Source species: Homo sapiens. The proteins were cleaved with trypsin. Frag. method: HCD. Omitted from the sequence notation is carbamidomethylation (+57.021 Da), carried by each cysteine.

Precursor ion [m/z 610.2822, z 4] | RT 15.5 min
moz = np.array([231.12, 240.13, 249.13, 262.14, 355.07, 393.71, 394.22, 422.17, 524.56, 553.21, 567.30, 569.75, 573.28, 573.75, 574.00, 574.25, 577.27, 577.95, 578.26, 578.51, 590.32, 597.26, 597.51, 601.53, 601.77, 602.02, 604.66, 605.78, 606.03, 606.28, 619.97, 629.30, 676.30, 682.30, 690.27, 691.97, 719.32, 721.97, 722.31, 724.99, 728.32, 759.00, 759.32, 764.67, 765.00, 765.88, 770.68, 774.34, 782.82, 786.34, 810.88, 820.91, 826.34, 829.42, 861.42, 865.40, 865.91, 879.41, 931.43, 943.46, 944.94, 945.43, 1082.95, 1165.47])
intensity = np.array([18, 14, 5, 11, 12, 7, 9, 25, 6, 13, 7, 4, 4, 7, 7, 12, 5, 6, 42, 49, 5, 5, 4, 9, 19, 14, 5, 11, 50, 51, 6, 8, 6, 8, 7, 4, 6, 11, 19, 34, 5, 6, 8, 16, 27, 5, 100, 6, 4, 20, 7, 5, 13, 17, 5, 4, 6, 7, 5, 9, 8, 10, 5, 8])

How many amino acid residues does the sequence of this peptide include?
Number of residues: 19.

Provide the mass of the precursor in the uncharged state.
The m/z less the proton mass (1.00728), all multiplied by 4, is 2437.100 Da.

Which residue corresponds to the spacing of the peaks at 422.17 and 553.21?
The interval measures 131.04 and matches methionine (M), residue mass 131.04.

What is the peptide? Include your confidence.
KHERVHSNERPFACHMCDK (99%)

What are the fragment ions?
y2 = 262.14 | y3 = 422.17 | y4 = 553.21 | y5 = 690.27 | y9 = 1165.47 | y12 2+ = 782.82 | y13 2+ = 826.34 | y17 3+ = 724.99 | y18 3+ = 770.68 | y18 4+ = 578.26 | b6 2+ = 394.22 | b15 2+ = 943.46 | b15 3+ = 629.30 | b18 3+ = 764.67 | b2-NH3 = 249.13 | b14-H2O 2+ = 865.91 | prec-H2O 4+ = 605.78 | prec-NH3 4+ = 606.03 | y18 4+ M+1 = 578.51 | prec-NH3 4+ M+1 = 606.28 | b18 3+ M+1 = 765.00